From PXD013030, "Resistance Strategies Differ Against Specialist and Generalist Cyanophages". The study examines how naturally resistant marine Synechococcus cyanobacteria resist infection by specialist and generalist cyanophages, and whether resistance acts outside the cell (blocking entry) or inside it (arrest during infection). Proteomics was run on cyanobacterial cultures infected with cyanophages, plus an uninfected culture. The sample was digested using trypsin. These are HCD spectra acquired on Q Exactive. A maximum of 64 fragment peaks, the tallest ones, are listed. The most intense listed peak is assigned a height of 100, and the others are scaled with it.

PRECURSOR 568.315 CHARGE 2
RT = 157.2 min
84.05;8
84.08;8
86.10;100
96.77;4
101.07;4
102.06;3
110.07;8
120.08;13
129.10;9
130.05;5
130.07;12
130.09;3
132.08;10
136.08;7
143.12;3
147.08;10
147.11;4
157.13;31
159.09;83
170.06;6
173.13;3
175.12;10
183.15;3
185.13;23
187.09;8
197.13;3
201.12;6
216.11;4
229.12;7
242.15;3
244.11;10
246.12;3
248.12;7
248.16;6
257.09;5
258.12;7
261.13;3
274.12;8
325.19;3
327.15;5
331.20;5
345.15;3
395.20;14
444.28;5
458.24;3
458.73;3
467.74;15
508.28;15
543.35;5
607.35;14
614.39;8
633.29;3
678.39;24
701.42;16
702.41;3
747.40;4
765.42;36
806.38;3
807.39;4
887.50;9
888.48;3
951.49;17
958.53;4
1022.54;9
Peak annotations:
y1	147.11
y2	248.16
y3	395.20
y4	508.28
y5	607.35
y6	678.39
y7	765.42
y8	951.49
y9	1022.54
b2	185.13
b4	458.24
y1-18	129.10
y1-17	130.09
y3-64	331.20
y4-64	444.28
y5-64	543.35
y6-64	614.39
y7-64	701.42
y8-64	887.50
y8-17(2+)	467.74
a2	157.13
internal AW	258.12
internal IM(+15.99)	261.13
internal WS	274.12
internal AWS-18	327.15
internal AWS	345.15
immonium K-17	84.08
immonium L/I	86.10
immonium W	159.09
Peptide matches:
#1 IAWSAVIM(+15.99)TK (very high, 99%)
PTMs: oxidation on M8 | Elemental formula: C52H86N12O14S | Matched intensity: 71% | Bond coverage: 9 of 9 | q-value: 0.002 | Neutral mass: 1134.615 Da | Cleavage: one end was not made by the enzyme | Residues whose order the peaks leave open: none